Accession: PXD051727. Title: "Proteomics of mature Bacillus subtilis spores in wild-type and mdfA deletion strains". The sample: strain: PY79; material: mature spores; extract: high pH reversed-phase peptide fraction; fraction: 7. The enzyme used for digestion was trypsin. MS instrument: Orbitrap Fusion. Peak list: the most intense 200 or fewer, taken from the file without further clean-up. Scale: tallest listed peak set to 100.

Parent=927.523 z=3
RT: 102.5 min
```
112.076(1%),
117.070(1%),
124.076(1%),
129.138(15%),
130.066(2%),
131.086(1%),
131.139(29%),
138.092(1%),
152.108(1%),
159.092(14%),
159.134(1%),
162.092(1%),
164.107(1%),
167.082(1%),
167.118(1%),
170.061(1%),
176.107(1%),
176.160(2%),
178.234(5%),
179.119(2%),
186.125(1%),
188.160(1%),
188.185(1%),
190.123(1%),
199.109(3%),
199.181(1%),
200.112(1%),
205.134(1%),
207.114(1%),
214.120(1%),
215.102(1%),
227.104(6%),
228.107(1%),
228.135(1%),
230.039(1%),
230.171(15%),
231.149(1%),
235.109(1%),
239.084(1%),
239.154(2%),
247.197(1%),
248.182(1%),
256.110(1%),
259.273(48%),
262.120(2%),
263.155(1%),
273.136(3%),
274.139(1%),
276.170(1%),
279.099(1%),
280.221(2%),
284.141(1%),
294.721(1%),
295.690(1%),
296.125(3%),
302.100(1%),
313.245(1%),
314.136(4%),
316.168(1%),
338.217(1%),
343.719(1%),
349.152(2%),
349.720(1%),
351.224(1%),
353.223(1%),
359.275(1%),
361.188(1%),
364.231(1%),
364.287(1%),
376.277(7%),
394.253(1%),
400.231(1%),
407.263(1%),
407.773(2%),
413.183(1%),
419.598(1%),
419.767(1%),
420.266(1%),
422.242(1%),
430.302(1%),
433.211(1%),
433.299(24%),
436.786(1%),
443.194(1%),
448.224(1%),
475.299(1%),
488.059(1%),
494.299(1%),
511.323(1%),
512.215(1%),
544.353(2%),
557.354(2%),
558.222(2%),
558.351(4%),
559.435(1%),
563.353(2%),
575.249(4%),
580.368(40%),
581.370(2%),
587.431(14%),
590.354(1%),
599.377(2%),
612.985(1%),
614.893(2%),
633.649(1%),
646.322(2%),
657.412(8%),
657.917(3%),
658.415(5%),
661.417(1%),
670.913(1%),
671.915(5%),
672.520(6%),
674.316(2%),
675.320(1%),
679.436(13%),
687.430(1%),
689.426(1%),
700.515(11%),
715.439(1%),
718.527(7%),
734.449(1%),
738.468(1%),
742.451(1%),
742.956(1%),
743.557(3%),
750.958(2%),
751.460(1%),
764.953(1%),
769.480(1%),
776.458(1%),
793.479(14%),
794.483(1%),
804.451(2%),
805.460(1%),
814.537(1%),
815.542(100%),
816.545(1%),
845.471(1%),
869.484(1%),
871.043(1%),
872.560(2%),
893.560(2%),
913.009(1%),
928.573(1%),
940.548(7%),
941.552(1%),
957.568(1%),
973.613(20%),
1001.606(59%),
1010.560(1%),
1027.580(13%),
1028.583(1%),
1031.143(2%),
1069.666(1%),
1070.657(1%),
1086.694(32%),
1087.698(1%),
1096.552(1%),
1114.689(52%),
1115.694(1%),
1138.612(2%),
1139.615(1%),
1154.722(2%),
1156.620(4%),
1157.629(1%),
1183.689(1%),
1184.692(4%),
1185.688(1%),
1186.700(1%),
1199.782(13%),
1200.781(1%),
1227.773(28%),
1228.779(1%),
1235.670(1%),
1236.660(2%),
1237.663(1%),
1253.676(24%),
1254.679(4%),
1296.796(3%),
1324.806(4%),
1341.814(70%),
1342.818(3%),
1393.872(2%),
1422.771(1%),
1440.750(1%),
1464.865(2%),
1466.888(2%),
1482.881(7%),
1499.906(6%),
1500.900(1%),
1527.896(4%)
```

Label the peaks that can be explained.
129.138 tag reporter, 131.139 tag reporter, 159.092 imm(W), 186.125 int NV-CO, 199.109 int PE-CO, 200.112 int PE-CO isotope, 207.114 int SF-CO, 214.120 int NV, 227.104 int PE, 228.107 int PE isotope, 228.135 int IN, 230.171 intact tag, 235.109 int SF, 262.120 int FN, 284.141 int WP, 296.125 int PES-H2O, 302.100 int N[Deamidated]GE, 314.136 int PES, 349.152 int SFN, 361.188 int FNV, 376.277 y1, 413.183 int WPE, 433.299 y2, 436.786 b4^2, 448.224 int SFNV, 559.435 a1, 575.249 int PESFN, 580.368 y3, 581.370 y3 isotope, 587.431 b1, 672.520 a2, 674.316 int PESFNV, 675.320 int PESFNV isotope, 679.436 y4, 700.515 b2, 776.458 y5-NH3, 793.479 y5, 794.483 y5 isotope, 815.542 b3, 816.545 b3 isotope, 872.560 b4, 940.548 y6, 941.552 y6 isotope, 973.613 a5, 1001.606 b5, 1010.560 y7-NH3, 1027.580 y7, 1028.583 y7 isotope, 1086.694 a6, 1087.698 a6 isotope, 1114.689 b6, 1115.694 b6 isotope, 1138.612 y8-H2O, 1139.615 y8-H2O isotope, 1156.620 y8, 1157.629 y8 isotope, 1199.782 a7, 1200.781 a7 isotope, 1227.773 b7, 1228.779 b7 isotope, 1235.670 y9-H2O, 1236.660 y9-NH3, 1237.663 y9-NH3 isotope, 1253.676 y9, 1254.679 y9 isotope, 1341.814 b8, 1342.818 b8 isotope, 1499.906 a9, 1500.900 a9 isotope, 1527.896 b9

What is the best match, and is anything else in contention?
[TMT6plex]-K[TMT6plex]LN[Deamidated]GELINWPESFNVFGK[TMT6plex], probability 0.99